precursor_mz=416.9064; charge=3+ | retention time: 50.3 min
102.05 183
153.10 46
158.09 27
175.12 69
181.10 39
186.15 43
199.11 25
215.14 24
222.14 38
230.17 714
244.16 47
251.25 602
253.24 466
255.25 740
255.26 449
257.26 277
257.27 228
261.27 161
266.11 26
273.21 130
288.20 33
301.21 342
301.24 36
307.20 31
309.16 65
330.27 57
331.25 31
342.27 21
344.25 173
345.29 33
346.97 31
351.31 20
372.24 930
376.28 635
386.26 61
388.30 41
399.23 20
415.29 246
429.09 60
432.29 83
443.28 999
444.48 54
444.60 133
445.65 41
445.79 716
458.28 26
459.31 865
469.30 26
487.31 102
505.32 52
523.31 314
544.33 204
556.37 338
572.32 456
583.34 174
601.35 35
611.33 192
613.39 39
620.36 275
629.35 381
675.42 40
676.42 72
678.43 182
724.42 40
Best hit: (tmt)-AAAEGPM(ox)K(tmt)
Conf.: 99%
Monoisotopic mass: 1247.6950 Da; Intensity explained: 57%; Protein: Glyceraldehyde-3-phosphate dehydrogenase (A0A3Q2G876); Protein positions: 262-269; Taxon: Cyprinodon variegatus; Order taken from the database: none
Matched peaks: 102.05: immonium E; 230.17: whole tag; 273.21: a1; 301.21: b1; 344.25: a2; 372.24: b2; 376.28: y1; 415.29: a3; 443.28: b3; 459.31: y2-CH4SO; 523.31: y2; 544.33: a4; 556.37: y3-CH4SO; 572.32: b4; 601.35: a5; 611.33: b5-H2O; 613.39: y4-CH4SO; 620.36: y3; 629.35: b5

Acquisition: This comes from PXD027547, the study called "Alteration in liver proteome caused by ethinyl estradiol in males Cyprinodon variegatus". Origin (species): Cyprinodon variegatus. Sample details: run type: fraction series; material: liver; sex: male; TMT mix: 5 ethinyl estradiol 100 ng/L pools and 5 solvent control (DMSO) pools; time: 7 days exposure. Cleavage enzyme: trypsin. Data were collected on LTQ Orbitrap Elite.